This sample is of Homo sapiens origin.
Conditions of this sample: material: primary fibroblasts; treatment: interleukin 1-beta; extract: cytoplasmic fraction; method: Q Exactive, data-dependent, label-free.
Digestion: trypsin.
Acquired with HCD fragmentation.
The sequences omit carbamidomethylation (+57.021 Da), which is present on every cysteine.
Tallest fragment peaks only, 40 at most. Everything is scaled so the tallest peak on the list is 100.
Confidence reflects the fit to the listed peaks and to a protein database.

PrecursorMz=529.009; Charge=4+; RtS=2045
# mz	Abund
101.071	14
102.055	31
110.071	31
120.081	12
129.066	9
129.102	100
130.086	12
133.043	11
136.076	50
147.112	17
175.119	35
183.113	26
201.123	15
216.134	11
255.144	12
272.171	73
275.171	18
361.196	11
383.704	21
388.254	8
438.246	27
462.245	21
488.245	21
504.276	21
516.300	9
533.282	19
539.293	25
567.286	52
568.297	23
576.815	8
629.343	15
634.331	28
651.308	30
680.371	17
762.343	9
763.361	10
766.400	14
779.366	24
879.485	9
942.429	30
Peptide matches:
1) EVARELEESKYQYSEPR: very likely, 90%
Chemical formula: C91H141N25O33 | Calculated monoisotopic mass: 2112.0124 Da | Cleavages seen: 6 of 16 | Protein: AMP deaminase 3 (AMPD3, Q01432) | Residues: 423-439 | Taxon: Homo sapiens | Order not shown by the fragments: E1-K10, S14-E15
Annotation:
101.071 → immonium Q
102.055 → a1
136.076 → immonium Y
175.119 → y1
201.123 → a2
216.134 → internal SK
255.144 → y2-NH3
272.171 → y2
438.246 → b4-H2O
488.245 → y4
567.286 → b5-H2O
651.308 → y5
680.371 → b6-H2O
762.343 → y6-NH3
779.366 → y6
942.429 → y7